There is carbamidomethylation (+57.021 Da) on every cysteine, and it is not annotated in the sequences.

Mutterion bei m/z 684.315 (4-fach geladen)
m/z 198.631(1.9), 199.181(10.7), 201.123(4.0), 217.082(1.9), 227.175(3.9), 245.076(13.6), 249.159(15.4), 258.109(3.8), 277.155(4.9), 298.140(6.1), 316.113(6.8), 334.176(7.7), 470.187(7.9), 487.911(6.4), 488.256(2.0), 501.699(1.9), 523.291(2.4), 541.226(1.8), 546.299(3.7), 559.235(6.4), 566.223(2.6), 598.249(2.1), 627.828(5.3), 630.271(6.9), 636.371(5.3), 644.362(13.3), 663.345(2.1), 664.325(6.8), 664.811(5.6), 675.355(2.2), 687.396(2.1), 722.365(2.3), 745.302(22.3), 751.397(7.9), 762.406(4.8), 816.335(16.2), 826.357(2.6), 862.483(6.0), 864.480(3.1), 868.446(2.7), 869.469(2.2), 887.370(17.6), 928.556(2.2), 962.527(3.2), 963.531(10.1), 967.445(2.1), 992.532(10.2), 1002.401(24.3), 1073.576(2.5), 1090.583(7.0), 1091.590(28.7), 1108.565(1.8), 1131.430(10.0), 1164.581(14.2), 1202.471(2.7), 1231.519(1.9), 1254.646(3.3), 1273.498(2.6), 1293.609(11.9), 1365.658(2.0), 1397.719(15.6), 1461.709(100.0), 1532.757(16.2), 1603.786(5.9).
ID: KDEDAADAADEAAPAEGDGAIDLTM(+15.99)KK
P(correct): 99%
Bond coverage: 16 of 26
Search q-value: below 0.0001
Taxon: Sordaria macrospora
Peaks accounted for: internal DE-CO 217.082; internal DE 245.076; internal DAA 258.109; internal PAE 298.140; internal EDA 316.113; b4-H2O+ 470.187; y14+++ 487.911; y9-NH3++ 488.256; b10++ 501.699; y4+ 523.291; b5-H2O+ 541.226; b5+ 559.235; b11++ 566.223; b6+ 630.271; y5+ 636.371; y6-CH4SO+ 687.396; y14-H2O++ 722.365; b7+ 745.302; y6+ 751.397; b8+ 816.335; y7+ 864.480; b9+ 887.370; y9+ 992.532; b10+ 1002.401; b11+ 1131.430; y11+ 1164.581; b12+ 1202.471; b13+ 1273.498; y12+ 1293.609; y14-CH4SO+ 1397.719; y14+ 1461.709; y15+ 1532.757; y16+ 1603.786

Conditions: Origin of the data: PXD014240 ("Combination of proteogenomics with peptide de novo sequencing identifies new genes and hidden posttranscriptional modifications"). Biological source: Sordaria macrospora. The digest was prepared with trypsin.